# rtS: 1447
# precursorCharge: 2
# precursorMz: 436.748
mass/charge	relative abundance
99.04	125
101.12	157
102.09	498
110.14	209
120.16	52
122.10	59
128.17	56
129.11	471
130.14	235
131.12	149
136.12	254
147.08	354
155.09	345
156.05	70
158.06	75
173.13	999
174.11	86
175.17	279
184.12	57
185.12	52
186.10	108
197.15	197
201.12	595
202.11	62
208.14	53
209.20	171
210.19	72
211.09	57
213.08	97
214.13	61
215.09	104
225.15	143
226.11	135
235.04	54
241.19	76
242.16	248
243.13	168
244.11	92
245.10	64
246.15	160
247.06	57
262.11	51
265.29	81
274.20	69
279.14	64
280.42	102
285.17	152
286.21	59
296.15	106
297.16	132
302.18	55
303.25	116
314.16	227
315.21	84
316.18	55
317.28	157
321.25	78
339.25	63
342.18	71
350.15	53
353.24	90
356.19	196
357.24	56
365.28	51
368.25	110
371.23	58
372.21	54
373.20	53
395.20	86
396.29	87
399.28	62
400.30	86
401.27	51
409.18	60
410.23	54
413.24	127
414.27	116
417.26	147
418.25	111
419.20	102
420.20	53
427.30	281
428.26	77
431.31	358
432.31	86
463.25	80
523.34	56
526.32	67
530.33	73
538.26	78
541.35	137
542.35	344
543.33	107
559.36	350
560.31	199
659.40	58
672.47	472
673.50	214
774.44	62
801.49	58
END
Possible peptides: {"AEIQNAVK": 0.99}
Theoretical neutral mass: 871.4763 Da; Share of listed intensity explained: 37%; Bonds covered: 7 of 7; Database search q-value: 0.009; Protein match: Trichohyalin (Tb07.13M20.220, Q57YC0); Position in protein: 72-79; Observed mass: 871.481 Da; Stretches of unproven order: none
Annotation: 129.11: y1-H2O+, 147.08: y1+, 173.13: a2+, 201.12: b2+, 246.15: y2+, 280.42: y5++, 296.15: b3-H2O+, 314.16: b3+, 317.28: y3+, 431.31: y4+, 432.31: y4+ isotope, 538.26: b5-H2O+, 542.35: y5-NH3+, 543.33: y5-NH3+ isotope, 559.36: y5+, 672.47: y6+, 673.50: y6+ isotope, 801.49: y7+

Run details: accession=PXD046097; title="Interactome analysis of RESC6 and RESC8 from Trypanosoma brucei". The sample is from Trypanosoma brucei. Sample conditions: strain: procyclic form 29-13; material: mitochondrial extract; extract: streptavidin pulldown of biotinylated proteins; genotype: RESC6-TurboID, RESC14 RNAi. Digestion enzyme: trypsin. MS/MS on Orbitrap Fusion Lumos, fragmentation by HCD. Fragment m/z values are accurate only to about 0.5.